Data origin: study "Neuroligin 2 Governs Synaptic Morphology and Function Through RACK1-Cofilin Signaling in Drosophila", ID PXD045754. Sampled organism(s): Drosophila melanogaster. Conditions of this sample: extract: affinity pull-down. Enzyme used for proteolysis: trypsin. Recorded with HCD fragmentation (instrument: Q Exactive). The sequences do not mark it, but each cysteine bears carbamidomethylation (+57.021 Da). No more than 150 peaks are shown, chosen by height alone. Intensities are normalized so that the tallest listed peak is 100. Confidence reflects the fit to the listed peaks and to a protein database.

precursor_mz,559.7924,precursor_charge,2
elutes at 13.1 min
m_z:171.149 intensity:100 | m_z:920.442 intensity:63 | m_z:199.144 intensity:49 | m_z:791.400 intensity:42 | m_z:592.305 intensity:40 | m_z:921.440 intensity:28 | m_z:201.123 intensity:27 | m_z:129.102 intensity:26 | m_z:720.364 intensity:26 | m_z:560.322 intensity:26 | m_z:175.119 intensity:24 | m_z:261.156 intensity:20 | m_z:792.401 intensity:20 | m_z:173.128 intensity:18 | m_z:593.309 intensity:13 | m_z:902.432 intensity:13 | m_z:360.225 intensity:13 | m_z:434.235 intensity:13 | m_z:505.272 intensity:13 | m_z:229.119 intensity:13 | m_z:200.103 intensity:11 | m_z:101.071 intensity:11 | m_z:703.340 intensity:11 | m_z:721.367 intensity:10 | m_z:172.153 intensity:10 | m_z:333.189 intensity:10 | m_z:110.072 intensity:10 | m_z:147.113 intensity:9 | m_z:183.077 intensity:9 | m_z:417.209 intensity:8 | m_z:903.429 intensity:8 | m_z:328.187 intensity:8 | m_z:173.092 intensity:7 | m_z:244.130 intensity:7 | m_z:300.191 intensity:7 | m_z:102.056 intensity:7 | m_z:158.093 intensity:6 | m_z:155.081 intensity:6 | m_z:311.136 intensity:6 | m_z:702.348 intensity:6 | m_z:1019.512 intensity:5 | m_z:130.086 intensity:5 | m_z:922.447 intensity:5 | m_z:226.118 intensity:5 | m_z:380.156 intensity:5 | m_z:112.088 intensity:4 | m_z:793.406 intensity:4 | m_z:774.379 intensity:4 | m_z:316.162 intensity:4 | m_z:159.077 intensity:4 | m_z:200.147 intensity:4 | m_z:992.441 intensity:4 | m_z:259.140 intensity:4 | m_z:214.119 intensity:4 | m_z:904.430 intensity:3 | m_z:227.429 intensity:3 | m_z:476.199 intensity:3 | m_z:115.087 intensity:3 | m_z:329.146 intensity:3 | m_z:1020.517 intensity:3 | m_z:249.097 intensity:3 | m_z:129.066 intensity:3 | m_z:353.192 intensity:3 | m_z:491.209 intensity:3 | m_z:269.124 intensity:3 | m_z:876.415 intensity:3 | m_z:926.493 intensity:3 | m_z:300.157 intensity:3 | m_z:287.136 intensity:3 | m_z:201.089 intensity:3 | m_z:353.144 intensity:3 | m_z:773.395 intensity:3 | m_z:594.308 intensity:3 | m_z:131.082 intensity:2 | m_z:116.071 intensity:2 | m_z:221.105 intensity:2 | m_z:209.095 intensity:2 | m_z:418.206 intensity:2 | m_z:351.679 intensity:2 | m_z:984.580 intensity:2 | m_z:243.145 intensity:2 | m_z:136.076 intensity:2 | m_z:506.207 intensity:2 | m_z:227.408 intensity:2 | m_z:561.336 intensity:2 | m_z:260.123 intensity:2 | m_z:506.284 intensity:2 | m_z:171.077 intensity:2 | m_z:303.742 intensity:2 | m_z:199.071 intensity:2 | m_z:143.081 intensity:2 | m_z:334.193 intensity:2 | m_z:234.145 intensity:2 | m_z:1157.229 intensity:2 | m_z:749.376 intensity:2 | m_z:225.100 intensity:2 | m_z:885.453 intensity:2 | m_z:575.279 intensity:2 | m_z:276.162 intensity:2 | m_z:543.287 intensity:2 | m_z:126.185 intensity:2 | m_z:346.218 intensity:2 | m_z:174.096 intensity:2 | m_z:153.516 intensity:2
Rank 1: VVEAQSATGTR [high]
Elemental formula: C45H79N15O18
Calculated monoisotopic mass: 1117.5728 Da
Cleavages seen: 9 of 10
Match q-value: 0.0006
Species: Drosophila melanogaster
Residues the ladder does not order: G9-T10
Identified fragments:
m/z 171.149: a2
m/z 920.442: y9
m/z 199.144: b2
m/z 791.400: y8
m/z 592.305: y6
m/z 921.440: y9 M+1
m/z 201.123: internal VE-CO
m/z 720.364: y7
m/z 175.119: y1
m/z 792.401: y8 M+1
m/z 593.309: y6 M+1
m/z 902.432: y9-H2O
m/z 434.235: y4
m/z 505.272: y5
m/z 229.119: internal VE
m/z 200.103: internal AQ
m/z 101.071: imm(Q)
m/z 703.340: y7-NH3
m/z 721.367: y7 M+1
m/z 172.153: a2 M+1
m/z 333.189: y3
m/z 183.077: internal EA-H2O
m/z 417.209: y4-NH3
m/z 903.429: y9-H2O M+1
m/z 328.187: b3
m/z 173.092: internal AT
m/z 300.191: a3
m/z 102.056: imm(E)
m/z 158.093: y1-NH3
m/z 155.081: internal AT-H2O
m/z 311.136: internal EAQ-H2O
m/z 702.348: y7-H2O
m/z 1019.512: y10
m/z 922.447: y9 M+2
m/z 112.088: imm(R-NH3)
m/z 793.406: y8 M+2
m/z 774.379: y8-NH3
m/z 316.162: y3-NH3
m/z 159.077: internal SA
m/z 200.147: b2 M+1
m/z 259.140: y2-NH3
m/z 904.430: y9-H2O M+2
m/z 329.146: internal EAQ
m/z 1020.517: y10 M+1
m/z 269.124: internal AQS-H2O
m/z 300.157: internal VEA
m/z 287.136: internal AQS
m/z 201.089: internal EA
m/z 773.395: y8-H2O
m/z 594.308: y6 M+2
m/z 131.082: internal SA-CO
m/z 351.679: y7-H2O++
m/z 260.123: internal SAT
m/z 334.193: y3 M+1
m/z 575.279: y6-NH3
m/z 174.096: internal AT M+1